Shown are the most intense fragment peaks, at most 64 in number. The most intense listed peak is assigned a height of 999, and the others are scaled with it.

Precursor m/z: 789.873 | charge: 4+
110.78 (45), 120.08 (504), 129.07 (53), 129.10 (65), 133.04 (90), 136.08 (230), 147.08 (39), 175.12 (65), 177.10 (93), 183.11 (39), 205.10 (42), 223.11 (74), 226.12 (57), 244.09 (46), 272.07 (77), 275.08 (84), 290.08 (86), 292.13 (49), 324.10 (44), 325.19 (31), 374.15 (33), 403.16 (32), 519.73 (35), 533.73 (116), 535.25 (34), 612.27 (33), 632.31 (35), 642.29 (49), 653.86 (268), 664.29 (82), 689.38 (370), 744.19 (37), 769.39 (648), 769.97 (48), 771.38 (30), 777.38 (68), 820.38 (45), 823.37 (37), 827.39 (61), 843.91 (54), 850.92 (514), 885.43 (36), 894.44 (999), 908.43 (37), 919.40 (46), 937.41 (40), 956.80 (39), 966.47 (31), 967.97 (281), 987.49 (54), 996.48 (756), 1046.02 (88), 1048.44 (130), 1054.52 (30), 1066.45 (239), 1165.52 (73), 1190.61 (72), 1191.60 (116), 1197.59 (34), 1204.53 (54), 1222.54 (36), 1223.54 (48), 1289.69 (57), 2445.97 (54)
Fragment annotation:
- y1+, 175.12
- y6+, 827.39
- y10++, 653.86
- y11++, 689.38
- y12++, 769.39
- y13++, 850.92
- y14++, 894.44
- y15++, 967.97
- y16++, 996.48
- y17++, 1046.02
- b2+, 290.08
- b3+, 403.16
- b6+, 823.37
- b8+, 937.41
- b9+, 1066.45
- b9++, 533.73
- b10+, 1165.52
- b11+, 1222.54
- y10-NH3+, 1289.69
- y14-H2O++, 885.43
- y16-H2O++, 987.49
- b2-H2O+, 272.07
- b5-H2O+, 642.29
- b8-H2O+, 919.40
- b9-H2O+, 1048.44
- b11-H2O+, 1204.53
- int GF-CO, 177.10
- int GF, 205.10
- int GGE, 244.09
- int GFS, 292.13
- int YC(+57.02), 324.10
- imm. F, 120.08
- imm. C(cam), 133.04
- imm. Y, 136.08
- b11+ isotope, 1223.54
Match: EC(+57.02)LKEYGGEVGFSYC(+57.02)APLIRPTFC(+57.02)FR
Confidence: 0.99
Chemical formula: C142H210N36O40S3
Theoretical neutral mass: 3155.4667 Da
Matched intensity: 82%
Backbone bonds with an ion: 14 of 25
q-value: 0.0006
Observed mass: 3155.463 Da

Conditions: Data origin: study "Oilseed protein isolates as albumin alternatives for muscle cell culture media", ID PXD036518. Recorded for this sample: organism: Brassica napus; material: rapeseed protein isolate; extract: alkaline extraction, acid precipitation, soluble at pH 7.2, ultrafiltration 3 kDa. The protease here was trypsin. The fragmentation method was HCD, and the measurements were made on Orbitrap Exploris 480.